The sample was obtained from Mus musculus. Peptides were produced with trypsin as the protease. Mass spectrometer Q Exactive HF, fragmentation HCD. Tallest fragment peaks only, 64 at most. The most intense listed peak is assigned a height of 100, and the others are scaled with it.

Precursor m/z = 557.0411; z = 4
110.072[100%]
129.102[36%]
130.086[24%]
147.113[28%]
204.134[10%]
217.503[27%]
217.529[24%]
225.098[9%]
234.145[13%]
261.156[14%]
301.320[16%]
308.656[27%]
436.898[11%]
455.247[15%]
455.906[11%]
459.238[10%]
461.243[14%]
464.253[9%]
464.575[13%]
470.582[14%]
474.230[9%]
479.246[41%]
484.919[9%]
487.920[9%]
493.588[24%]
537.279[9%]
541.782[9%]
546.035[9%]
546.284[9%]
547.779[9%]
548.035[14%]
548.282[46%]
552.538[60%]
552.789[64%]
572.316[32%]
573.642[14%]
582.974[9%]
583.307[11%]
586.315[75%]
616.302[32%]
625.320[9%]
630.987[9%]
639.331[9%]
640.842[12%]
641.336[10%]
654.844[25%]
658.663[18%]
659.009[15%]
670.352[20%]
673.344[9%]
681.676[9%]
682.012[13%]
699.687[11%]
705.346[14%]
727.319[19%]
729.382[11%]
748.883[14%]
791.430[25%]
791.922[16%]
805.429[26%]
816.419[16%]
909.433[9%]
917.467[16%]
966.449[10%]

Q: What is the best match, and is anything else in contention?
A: TRSLPDRTPFHTSLHSGTSK, 99%

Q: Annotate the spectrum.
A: 110.072 [imm. H], 586.315 [b10++], 552.789 [parent-NH3++++], 552.538 [parent-H2O++++], 479.246 [y5], 129.102 [y1-H2O], 616.302 [y6], 147.113 [y1], 308.656 [y6++], 805.429 [b14++], 654.844 [b11++], 130.086 [y1-NH3], 670.352 [b6], 816.419 [y8], 917.467 [y9], 455.247 [b8-H2O++], 470.582 [b12+++], 748.883 [b13++], 234.145 [y2], 583.307 [b15+++ isotope], 729.382 [y7], 436.898 [b11+++], 459.238 [y9++], 630.987 [b17+++], 464.253 [b8++], 582.974 [b15+++], 225.098 [internal HS]